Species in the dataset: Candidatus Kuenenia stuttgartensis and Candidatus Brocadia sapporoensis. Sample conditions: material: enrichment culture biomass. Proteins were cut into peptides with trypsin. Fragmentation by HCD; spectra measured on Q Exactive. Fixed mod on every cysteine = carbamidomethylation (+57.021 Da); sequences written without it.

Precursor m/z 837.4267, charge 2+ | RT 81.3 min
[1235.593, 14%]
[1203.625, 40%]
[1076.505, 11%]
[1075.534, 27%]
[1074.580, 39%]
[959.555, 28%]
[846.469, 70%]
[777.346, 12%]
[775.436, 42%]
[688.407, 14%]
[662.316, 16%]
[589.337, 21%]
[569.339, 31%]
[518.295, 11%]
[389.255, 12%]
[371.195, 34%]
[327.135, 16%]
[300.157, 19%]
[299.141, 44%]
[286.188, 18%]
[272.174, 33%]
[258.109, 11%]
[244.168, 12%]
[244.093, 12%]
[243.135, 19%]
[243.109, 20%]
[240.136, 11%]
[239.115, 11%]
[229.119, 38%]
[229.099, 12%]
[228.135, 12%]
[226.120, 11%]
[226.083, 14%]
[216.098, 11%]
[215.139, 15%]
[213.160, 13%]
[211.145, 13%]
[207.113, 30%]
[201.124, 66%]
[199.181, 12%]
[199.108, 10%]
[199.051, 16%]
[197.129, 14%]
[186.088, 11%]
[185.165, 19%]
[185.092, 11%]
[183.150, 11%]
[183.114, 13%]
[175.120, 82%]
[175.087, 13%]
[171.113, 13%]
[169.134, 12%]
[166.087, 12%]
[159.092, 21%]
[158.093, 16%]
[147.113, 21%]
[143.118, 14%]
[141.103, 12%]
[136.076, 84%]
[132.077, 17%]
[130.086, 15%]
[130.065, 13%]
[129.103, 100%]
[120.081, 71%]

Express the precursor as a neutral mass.
Result 1672.839 Da; calc: (m/z − 1.00728) × 2.

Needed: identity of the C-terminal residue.
That is arginine (R).

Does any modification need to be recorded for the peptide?
No modification to report.

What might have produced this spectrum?
DLNQEDIASVAEITR [0.99]

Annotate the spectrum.
175.120 is y1 +R, 389.255 is y3 +IT, 518.295 is y4 +E, 589.337 is y5 +A, 688.407 is y6 +V, 775.436 is y7 +S, 846.469 is y8 +A, 959.555 is y9 +I, 1074.580 is y10 +D, 1203.625 is y11 +E, 229.119 is b2 +DL, 158.093 is y1-NH3, 201.124 is a2, 300.157 is internal-DIA

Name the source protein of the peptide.
CRISPR-associated protein (KsCSTR_23040, Q1Q3J1, Kuenenia stuttgartiensis), residues 220 to 234.

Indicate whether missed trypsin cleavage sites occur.
No site was missed.

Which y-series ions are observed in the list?
y1, y3, y4, y5, y6, y7, y8, y9, y10 and y11.